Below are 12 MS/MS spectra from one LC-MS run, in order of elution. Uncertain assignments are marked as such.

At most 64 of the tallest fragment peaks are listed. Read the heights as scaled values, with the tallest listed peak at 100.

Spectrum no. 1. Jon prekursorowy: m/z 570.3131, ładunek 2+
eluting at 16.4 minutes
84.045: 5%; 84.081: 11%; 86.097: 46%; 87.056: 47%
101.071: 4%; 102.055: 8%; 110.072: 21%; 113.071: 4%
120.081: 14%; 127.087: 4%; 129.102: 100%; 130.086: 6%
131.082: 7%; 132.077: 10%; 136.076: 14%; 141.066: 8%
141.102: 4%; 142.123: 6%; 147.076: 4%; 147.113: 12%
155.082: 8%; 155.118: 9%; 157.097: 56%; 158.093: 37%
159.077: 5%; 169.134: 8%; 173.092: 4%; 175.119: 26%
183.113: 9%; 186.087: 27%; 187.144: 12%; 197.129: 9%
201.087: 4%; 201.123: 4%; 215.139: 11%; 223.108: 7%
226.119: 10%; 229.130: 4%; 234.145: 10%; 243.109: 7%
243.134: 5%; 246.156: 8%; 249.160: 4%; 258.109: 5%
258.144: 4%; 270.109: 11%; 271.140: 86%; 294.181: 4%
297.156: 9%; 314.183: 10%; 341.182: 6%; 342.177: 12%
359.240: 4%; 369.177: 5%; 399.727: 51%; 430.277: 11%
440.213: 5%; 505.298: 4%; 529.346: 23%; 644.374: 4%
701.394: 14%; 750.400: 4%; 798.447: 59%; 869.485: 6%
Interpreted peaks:
175.119,y1 +R
246.156,y2 +A
359.240,y3 +L
430.277,y4 +A
529.346,y5 +V
644.374,y6 +D
701.394,y7 +G
798.447,y8 +P
399.727,y8++
869.485,y9 +A
157.097,b2 +GV
271.140,b3 +N
342.177,b4 +A
158.093,y1-NH3
229.130,y2-NH3
129.102,a2
314.183,a4
127.087,internal-PG-CO
155.082,internal-PG
186.087,internal-NA
226.119,internal-APG
270.109,internal-PGD
369.177,internal-PGDV
440.213,internal-PGDVA
86.097,imm(L/I)
87.056,imm(N)
Peptide matches:
  GVNAPGDVALAR, probability 0.99
Calculated monoisotopic mass: 1138.6095 Da
Precursor mass error: +1.9 ppm
Order not shown by the fragments: G1-V2

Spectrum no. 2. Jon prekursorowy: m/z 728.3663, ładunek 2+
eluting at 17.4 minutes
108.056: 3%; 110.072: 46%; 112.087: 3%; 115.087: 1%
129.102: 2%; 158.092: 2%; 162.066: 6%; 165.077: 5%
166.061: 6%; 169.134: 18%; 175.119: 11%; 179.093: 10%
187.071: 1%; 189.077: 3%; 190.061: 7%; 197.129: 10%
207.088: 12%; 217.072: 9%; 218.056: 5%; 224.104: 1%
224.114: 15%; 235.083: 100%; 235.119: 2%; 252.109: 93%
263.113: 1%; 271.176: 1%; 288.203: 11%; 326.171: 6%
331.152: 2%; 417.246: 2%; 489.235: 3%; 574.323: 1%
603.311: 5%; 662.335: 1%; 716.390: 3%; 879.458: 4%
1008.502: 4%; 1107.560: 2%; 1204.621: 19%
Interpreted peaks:
175.119,y1 +R
288.203,y2 +L
417.246,y3 +E
603.311,y5 +GE
716.390,y6 +I
879.458,y7 +Y
1008.502,y8 +E
1107.560,y9 +V
1204.621,y10 +P
252.109,b2 +NH
158.092,y1-NH3
271.176,y2-NH3
662.335,y11-H2O++
235.083,b2-NH3
331.152,b3-H2O
224.114,a2
169.134,internal-PV-CO
187.071,internal-GE
197.129,internal-PV
235.119,internal-HP
326.171,internal-PVE
489.235,internal-PVEY
110.072,imm(H)
112.087,imm(R-NH3)
Peptide matches:
  NHPVEYIGEELR, probability 0.99
Calculated monoisotopic mass: 1454.7154 Da
Precursor mass error: +1.8 ppm
Order not shown by the fragments: N1-H2, G8-E9

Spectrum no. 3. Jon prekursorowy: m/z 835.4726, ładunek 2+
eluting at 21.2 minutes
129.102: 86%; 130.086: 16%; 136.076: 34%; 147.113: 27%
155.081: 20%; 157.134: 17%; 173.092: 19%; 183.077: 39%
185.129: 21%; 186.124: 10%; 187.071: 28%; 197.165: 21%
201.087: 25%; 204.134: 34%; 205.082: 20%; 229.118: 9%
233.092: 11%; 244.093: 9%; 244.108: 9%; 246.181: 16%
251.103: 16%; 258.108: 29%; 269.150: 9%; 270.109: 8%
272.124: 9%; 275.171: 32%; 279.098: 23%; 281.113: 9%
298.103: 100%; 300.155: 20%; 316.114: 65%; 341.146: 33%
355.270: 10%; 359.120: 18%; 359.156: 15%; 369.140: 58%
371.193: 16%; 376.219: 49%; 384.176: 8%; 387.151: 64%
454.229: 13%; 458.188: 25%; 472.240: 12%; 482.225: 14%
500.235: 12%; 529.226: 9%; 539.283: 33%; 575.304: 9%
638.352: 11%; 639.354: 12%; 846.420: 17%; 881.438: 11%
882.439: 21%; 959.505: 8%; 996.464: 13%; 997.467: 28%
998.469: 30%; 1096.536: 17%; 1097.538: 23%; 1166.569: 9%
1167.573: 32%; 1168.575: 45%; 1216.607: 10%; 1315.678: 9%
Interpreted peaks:
147.113,y1 +K
246.181,y2 +V
575.304,y5 +EAE
846.420,y8 +GVD
959.505,y9 +L
1216.607,y11 +EQ
1315.678,y12 +V
355.270,b3 +KII
129.102,y1-H2O
130.086,y1-NH3
639.354,b12-H2O++
Peptide matches:
  KIIVEQLGVDEAEVK, probability 0.90
Calculated monoisotopic mass: 1668.9298 Da
Precursor mass error: +0.5 ppm
Order not shown by the fragments: K1-I3, E5-Q6, G8-D10, E11-E13

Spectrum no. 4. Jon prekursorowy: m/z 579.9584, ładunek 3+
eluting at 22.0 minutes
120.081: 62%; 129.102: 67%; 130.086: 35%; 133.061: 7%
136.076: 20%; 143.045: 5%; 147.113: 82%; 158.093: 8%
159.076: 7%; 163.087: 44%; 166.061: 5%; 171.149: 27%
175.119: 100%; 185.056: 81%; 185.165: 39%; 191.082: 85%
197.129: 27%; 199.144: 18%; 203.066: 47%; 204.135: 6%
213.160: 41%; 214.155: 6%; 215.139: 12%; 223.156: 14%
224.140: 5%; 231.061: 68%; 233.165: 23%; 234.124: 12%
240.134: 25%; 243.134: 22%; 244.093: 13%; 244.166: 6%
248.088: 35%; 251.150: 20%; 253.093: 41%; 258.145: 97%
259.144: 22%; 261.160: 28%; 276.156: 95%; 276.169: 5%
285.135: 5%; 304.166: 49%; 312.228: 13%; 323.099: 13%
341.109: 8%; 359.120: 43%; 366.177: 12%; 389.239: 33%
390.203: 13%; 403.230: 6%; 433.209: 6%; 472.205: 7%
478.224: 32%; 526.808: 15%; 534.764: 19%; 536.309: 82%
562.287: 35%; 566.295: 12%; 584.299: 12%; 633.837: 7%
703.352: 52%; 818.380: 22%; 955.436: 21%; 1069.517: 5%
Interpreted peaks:
175.119,y1 +R
403.230,y3 +LD
566.295,y4 +Y
703.352,y5 +H
818.380,y6 +D
955.436,y7 +H
478.224,y7++
534.764,y8++ +L
584.299,y9++ +V
633.837,y10++ +V
231.061,b2 +DD
359.120,b3 +Q
472.205,b4 +L
158.093,y1-NH3
341.109,b3-H2O
203.066,a2
312.228,internal-LVV
366.177,internal-LHD
136.076,imm(Y)
Peptide matches:
  DDQLVVLHDHYLDR, probability 0.99
Calculated monoisotopic mass: 1736.8482 Da
Precursor mass error: +3.0 ppm
Order not shown by the fragments: L12-D13

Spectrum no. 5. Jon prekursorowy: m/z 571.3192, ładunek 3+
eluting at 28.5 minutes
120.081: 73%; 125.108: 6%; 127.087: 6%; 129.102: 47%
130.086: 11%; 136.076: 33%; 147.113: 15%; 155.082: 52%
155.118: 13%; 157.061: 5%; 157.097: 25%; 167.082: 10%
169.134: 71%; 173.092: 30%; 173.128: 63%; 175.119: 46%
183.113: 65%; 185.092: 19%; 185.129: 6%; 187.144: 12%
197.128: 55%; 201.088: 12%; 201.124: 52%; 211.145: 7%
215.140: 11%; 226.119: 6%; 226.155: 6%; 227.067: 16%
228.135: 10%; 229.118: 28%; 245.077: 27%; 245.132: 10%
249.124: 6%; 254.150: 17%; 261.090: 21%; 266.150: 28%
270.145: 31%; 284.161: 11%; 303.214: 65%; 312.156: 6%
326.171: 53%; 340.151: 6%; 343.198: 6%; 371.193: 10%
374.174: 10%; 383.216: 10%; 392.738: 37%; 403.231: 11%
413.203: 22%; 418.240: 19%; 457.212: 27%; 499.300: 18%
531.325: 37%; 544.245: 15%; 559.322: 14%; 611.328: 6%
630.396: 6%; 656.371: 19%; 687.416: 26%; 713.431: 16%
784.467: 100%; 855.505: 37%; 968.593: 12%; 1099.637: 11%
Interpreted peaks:
147.113,y1 +K
303.214,y2 +R
418.240,y3 +D
531.325,y4 +I
630.396,y5 +V
687.416,y6 +G
784.467,y7 +P
392.738,y7++
855.505,y8 +A
968.593,y9 +I
1099.637,y10 +M
201.124,b2 +LS
129.102,y1-H2O
130.086,y1-NH3
183.113,b2-H2O
270.145,b3-H2O
173.128,a2
226.119,internal-APG
254.150,internal-PGV
266.150,internal-SPV-H2O
284.161,internal-SPV
326.171,internal-PVE
371.193,internal-SSPV
374.174,internal-EMI
413.203,internal-SPVE
457.212,internal-PVEM
Peptide matches:
  LSSPVEMIAPGVIDRK, probability 0.99
Calculated monoisotopic mass: 1710.9338 Da
Precursor mass error: +1.1 ppm
Order not shown by the fragments: L1-S2, S3-E6

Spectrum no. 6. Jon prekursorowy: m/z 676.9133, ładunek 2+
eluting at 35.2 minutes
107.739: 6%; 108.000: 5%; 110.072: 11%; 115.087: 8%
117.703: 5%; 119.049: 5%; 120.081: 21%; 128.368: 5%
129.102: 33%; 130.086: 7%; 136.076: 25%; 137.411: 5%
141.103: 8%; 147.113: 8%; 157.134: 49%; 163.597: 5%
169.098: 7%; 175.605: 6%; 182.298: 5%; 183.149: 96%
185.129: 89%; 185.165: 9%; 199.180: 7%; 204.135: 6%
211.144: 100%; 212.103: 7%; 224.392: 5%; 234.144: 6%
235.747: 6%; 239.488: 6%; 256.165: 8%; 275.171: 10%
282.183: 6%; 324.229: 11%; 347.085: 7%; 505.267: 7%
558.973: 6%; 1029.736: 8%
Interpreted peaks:
147.113,y1 +K
204.135,y2 +G
275.171,y3 +A
505.267,y5 +TE
185.129,b2 +LA
256.165,b3 +A
129.102,y1-H2O
130.086,y1-NH3
157.134,a2
282.183,internal-APL
324.229,internal-PLI
Peptide matches:
  LAAPLIVVATEAGK, probability 0.90
Calculated monoisotopic mass: 1351.8075 Da
Precursor mass error: +3.4 ppm
Order not shown by the fragments: L1-A2, P4-A9, T10-E11

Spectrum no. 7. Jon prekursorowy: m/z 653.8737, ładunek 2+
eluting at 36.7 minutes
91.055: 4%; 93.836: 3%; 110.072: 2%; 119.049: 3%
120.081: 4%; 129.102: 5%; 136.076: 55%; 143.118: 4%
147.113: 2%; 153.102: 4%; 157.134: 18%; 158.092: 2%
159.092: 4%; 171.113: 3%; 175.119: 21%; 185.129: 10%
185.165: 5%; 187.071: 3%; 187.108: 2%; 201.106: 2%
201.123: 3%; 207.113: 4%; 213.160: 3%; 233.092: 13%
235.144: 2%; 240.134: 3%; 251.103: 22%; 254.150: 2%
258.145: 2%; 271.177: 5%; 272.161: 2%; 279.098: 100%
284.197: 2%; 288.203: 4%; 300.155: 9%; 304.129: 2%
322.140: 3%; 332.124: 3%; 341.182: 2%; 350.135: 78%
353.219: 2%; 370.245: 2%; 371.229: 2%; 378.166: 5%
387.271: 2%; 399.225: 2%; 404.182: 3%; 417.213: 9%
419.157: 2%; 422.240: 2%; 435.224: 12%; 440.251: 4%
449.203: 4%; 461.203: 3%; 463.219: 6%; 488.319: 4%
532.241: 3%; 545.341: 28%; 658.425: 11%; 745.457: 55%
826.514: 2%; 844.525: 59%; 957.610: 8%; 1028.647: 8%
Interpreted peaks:
175.119,y1 +R
288.203,y2 +I
387.271,y3 +V
488.319,y4 +T
545.341,y5 +G
658.425,y6 +L
745.457,y7 +S
844.525,y8 +V
957.610,y9 +I
1028.647,y10 +A
279.098,b2 +YD
350.135,b3 +A
463.219,b4 +I
158.092,y1-NH3
271.177,y2-NH3
370.245,y3-NH3
826.514,y8-H2O
332.124,b3-H2O
251.103,a2
322.140,a3
435.224,a4
143.118,internal-LG-CO
157.134,internal-AI-CO
171.113,internal-LG
185.129,internal-AI
185.165,internal-IV-CO
187.071,internal-DA
187.108,internal-VS
201.123,internal-SL
213.160,internal-IV
240.134,internal-SLG-H2O
254.150,internal-LGT-H2O
258.145,internal-SLG
272.161,internal-LGT
284.197,internal-AIV
300.155,internal-DAI
371.229,internal-AIVS
399.225,internal-DAIV
136.076,imm(Y)
Peptide matches:
  YDAIVSLGTVIR, probability 0.99
Calculated monoisotopic mass: 1305.7293 Da
Precursor mass error: +2.7 ppm
Order not shown by the fragments: Y1-D2

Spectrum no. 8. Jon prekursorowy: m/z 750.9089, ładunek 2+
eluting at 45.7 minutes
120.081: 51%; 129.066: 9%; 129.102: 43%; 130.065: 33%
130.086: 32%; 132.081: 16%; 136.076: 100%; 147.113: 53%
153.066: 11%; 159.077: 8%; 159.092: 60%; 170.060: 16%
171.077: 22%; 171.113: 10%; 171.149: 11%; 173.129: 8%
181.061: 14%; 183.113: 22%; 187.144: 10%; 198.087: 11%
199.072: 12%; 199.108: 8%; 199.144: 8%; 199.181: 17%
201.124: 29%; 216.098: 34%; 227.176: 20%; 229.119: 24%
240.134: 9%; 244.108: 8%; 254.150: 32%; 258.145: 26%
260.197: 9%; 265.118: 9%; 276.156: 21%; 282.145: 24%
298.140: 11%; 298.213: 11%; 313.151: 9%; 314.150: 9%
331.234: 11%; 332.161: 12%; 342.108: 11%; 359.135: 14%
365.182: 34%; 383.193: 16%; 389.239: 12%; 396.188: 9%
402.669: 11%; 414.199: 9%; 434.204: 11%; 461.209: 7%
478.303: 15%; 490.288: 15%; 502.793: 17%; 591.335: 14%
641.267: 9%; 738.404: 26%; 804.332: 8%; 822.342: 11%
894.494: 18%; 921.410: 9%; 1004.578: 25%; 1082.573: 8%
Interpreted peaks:
147.113,y1 +K
260.197,y2 +I
331.234,y3 +A
478.303,y4 +F
1004.578,y9
502.793,y9++
282.145,b3 +(pyro)-QAV
383.193,b4 +T
129.102,y1-H2O
130.086,y1-NH3
265.118,b3-NH3
365.182,b4-H2O
254.150,a3
313.151,internal-TNP
414.199,internal-TNPT
120.081,imm(F)
Peptide matches:
  (pyro)-QAVTNPTNTLFAIK, probability 0.99
Calculated monoisotopic mass: 1499.7984 Da
Precursor mass error: +3.2 ppm
Order not shown by the fragments: Q1-V3, P6-L10

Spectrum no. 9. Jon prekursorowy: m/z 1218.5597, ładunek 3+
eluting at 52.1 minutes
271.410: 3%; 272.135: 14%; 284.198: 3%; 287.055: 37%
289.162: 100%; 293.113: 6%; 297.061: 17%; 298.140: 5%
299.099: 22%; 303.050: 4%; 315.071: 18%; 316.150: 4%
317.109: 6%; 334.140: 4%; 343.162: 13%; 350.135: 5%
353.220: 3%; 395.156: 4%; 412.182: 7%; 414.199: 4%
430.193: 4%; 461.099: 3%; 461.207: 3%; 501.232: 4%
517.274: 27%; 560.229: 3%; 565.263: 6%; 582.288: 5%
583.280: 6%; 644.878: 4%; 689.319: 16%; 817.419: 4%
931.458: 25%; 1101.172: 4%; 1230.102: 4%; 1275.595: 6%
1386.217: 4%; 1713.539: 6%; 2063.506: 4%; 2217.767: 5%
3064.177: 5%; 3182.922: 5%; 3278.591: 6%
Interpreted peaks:
289.162,y2 +NR
517.274,y4 +LD
689.319,y6 +GD
817.419,y7 +K
931.458,y8 +N
1275.595,y12
284.198,b3 +VAI
272.135,y2-NH3
582.288,b6-H2O
293.113,internal-YE
298.140,internal-DSL-H2O
299.099,internal-NDS-H2O
316.150,internal-DSL
317.109,internal-NDS
334.140,internal-GEF
343.162,internal-IND
350.135,internal-YEG
414.199,internal-AIND
430.193,internal-INDS
Peptide matches:
  VAINDSLYGVGFYEGEFTTADEGTADNKGDLDNR, probability 0.60

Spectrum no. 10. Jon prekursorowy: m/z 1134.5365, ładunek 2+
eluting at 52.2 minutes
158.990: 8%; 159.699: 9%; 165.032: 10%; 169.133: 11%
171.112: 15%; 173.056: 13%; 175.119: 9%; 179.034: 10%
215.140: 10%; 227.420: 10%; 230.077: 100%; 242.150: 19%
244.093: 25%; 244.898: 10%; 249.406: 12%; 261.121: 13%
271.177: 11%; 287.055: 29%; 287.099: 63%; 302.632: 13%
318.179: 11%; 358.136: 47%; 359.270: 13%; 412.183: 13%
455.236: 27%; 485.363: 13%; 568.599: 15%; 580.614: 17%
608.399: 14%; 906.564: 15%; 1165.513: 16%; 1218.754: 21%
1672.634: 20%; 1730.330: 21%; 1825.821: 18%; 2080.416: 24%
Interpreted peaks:
318.179,y3 +GNK
455.236,y4 +H
230.077,b2 +ND
287.099,b3 +G
358.136,b4 +A
242.150,internal-GAL
244.093,internal-DGA
Peptide matches:
  NDGALGVITDFTDIMSYHGNK, probability 0.90
Calculated monoisotopic mass: 2267.0528 Da
Precursor mass error: +2.5 ppm
Order not shown by the fragments: N1-D2, L5-Y17, G19-K21

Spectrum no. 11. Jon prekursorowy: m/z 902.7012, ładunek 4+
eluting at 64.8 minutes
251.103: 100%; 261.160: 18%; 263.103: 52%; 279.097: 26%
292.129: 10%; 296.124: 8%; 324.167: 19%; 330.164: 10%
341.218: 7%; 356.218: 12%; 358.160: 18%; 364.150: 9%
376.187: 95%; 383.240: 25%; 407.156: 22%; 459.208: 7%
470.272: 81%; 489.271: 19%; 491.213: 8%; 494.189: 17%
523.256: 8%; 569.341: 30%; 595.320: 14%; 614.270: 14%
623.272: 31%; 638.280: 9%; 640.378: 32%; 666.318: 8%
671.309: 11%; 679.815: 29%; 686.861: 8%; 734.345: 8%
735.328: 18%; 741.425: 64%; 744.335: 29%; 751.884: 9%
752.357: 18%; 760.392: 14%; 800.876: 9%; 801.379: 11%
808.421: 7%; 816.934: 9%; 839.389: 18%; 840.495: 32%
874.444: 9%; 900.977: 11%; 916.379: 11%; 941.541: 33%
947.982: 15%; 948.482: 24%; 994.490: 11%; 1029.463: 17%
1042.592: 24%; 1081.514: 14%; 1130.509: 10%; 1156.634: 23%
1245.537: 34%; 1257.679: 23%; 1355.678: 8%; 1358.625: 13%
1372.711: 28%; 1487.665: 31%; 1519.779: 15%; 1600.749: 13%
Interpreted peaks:
383.240,y3 +HVK
470.272,y4 +S
569.341,y5 +V
640.378,y6 +A
741.425,y7 +T
840.495,y8 +V
941.541,y9 +T
1042.592,y10 +T
1156.634,y11 +N
1257.679,y12 +T
1372.711,y13 +D
686.861,y13++
1519.779,y14 +F
760.392,y14++
816.934,y15++ +L
874.444,y16++ +D
947.982,y17++ +F
279.097,b2 +DY
407.156,b3 +Q
494.189,b4 +S
916.379,b8
1029.463,b9 +I
1130.509,b10 +T
1245.537,b11 +D
623.272,b11++
1358.625,b12 +L
679.815,b12++
1487.665,b13 +E
744.335,b13++
1600.749,b14 +L
800.876,b14++
1355.678,y13-NH3
751.884,y14-NH3++
808.421,y15-NH3++
614.270,b11-H2O++
735.328,b13-H2O++
251.103,a2
261.160,internal-IF
263.103,internal-FD
292.129,internal-YQ
324.167,internal-VSH
330.164,internal-ITD
356.218,internal-LEL
358.160,internal-DLE
364.150,internal-FDT
376.187,internal-IFD
459.208,internal-TDLE
489.271,internal-LIFD
491.213,internal-DLFD
523.256,internal-FDLF
801.379,b14++ isotope
948.482,y17++ isotope
Peptide matches:
  DYQSPSHTITDLELIFDLFDTNTTVTAVSHVK, probability 0.99
Calculated monoisotopic mass: 3606.7730 Da
Precursor mass error: +0.8 ppm
Order not shown by the fragments: D1-Y2, P5-T8, H30-K32

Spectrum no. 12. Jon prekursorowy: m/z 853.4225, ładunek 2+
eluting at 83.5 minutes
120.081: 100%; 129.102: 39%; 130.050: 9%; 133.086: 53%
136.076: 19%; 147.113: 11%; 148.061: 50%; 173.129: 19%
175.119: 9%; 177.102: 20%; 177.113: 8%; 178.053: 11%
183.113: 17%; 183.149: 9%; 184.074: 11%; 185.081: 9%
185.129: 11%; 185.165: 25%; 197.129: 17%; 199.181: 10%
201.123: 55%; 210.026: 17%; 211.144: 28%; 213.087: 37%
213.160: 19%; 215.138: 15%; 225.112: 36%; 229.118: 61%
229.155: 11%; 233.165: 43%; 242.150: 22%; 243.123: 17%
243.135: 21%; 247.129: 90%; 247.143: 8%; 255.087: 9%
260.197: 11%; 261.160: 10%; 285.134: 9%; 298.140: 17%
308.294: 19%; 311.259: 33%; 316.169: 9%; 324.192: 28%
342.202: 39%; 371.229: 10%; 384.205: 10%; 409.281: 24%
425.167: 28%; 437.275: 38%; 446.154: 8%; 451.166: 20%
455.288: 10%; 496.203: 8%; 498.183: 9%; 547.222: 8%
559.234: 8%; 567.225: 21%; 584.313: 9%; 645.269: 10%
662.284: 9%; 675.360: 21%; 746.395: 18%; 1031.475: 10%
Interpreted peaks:
148.061,y1 +E
247.129,y2 +V
229.118,b2 +EV
342.202,b3 +L
455.288,b4 +I
1031.475,b9
130.050,y1-H2O
324.192,b3-H2O
437.275,b4-H2O
201.123,a2
316.169,internal-IMA
446.154,internal-SEND
Peptide matches:
  EVLIMSENDIMAIVE, probability 0.90
Calculated monoisotopic mass: 1704.8314 Da
Precursor mass error: -0.6 ppm
Order not shown by the fragments: E1-V2, M5-D9, I10-I13

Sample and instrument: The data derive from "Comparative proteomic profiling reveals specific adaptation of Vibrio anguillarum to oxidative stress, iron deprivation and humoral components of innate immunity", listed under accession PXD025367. The sample analysed here came from Vibrio anguillarum. The study examines how the fish pathogen Vibrio anguillarum adapts its proteome to conditions mimicking vibriosis: growth phase, oxidative stress, iron limitation and exposure to salmon serum (complement). Cell pellets and secretomes were profiled by label-free proteomics. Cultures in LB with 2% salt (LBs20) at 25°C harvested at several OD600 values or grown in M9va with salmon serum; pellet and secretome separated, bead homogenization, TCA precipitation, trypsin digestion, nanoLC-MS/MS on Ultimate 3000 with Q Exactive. The digestion used trypsin. Acquisition details: instrument Q Exactive, fragmentation HCD.